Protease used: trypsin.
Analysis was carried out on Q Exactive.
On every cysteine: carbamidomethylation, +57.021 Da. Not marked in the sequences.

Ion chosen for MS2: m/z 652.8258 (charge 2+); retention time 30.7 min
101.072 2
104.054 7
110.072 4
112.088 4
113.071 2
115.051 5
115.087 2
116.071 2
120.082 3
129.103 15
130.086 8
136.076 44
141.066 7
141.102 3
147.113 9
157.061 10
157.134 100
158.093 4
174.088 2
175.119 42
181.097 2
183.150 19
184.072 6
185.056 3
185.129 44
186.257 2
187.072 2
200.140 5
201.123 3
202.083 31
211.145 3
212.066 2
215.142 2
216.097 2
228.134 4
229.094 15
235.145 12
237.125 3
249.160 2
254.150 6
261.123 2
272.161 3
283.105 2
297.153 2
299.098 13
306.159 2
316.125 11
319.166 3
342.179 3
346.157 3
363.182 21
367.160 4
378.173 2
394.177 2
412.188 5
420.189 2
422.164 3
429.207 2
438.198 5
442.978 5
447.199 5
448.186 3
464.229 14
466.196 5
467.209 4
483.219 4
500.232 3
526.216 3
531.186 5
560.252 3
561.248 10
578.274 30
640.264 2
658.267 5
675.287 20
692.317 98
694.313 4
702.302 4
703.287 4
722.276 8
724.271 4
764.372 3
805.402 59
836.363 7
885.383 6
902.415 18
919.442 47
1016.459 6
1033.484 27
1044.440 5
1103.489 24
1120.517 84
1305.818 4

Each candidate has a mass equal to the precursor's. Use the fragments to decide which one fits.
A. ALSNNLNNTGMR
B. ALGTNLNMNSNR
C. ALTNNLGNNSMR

Which one? A, ALSNNLNNTGMR. Matched b and y ion counts: 12 for A, 3 for B and 4 for C.

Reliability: 99%
What each peak is: 157.134 (a2), 692.317 (y6), 1120.517 (y10), 805.402 (y7), 919.442 (y8), 185.129 (b2), 175.119 (y1), 202.083 (int(SN)), 578.274 (y5), 1033.484 (y9), 1103.489 (y10-NH3), 363.182 (y3), 675.287 (y6-NH3), 902.415 (y8-NH3), 229.094 (int(NN)), 464.229 (y4), 316.125 (int(SNN)), 561.248 (y5-NH3), 104.054 (immonium M), 184.072 (int(SN-H2O)), 1016.459 (y9-NH3), 254.150 (b3-H2O), 447.199 (y4-NH3), 200.140 (int(NL-CO)), 158.093 (y1-NH3), 112.088 (immonium R-NH3), 483.219 (b5-NH3), 228.134 (int(NL)), 201.123 (int(LS)), 272.161 (b3), 346.157 (y3-NH3), 342.179 (int(NNL)), 174.088 (int(SN-CO)), 306.159 (y2), 429.207 (int(LSNN)), 216.097 (int(NT))